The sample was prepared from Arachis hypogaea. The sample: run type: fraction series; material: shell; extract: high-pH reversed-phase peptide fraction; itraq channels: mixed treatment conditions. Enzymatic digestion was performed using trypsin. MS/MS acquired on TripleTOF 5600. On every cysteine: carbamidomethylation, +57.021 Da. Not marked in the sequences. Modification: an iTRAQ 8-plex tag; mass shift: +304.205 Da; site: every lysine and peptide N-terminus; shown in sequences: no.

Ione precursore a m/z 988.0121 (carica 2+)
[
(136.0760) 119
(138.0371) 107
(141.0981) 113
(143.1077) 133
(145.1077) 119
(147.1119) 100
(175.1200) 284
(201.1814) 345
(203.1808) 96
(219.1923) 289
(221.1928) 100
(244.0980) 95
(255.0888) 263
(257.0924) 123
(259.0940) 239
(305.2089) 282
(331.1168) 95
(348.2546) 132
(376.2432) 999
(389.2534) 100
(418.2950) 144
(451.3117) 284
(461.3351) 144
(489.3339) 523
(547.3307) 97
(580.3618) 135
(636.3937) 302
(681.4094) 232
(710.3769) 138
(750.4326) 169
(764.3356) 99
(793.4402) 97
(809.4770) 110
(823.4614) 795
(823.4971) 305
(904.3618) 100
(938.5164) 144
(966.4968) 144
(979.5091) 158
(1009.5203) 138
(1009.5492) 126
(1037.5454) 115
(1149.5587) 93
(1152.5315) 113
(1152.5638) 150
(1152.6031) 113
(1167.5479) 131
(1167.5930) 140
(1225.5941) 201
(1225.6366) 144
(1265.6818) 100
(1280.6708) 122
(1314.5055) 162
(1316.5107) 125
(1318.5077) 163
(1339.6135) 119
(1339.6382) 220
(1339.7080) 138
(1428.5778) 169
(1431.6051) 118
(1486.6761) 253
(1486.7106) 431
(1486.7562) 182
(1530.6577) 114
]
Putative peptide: AIFNSEADIGTYTIR (99%)
Modified residues: only the fixed ones
Calculated monoisotopic mass: 1974.0365 Da
Mass error: -13.6 ppm
Intensity explained: 48%
Bond coverage: 10 of 14
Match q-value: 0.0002
From protein: NmrA-like domain-containing protein (Ahy_A07g034479, A0A445CBX6)
Residues: 189-203
Taxon: Arachis hypogaea
Measured neutral mass: 1974.010 Da
Peak assignments: 136.0760 -> Y immonium | 175.1200 -> y1 | 305.2089 -> intact tag | 348.2546 -> a1 | 376.2432 -> b1 | 389.2534 -> y3 | 461.3351 -> a2 | 489.3339 -> b2 | 636.3937 -> b3 | 710.3769 -> y6 | 750.4326 -> b4 | 823.4614 -> y7 | 938.5164 -> a6 | 966.4968 -> b6 | 979.5091 -> precursor-NH3^2+ | 1009.5203 -> y9 | 1009.5492 -> a7 | 1037.5454 -> b7 | 1152.6031 -> b8 | 1225.5941 -> y11 | 1265.6818 -> b9 | 1339.6382 -> y12 | 1486.7106 -> y13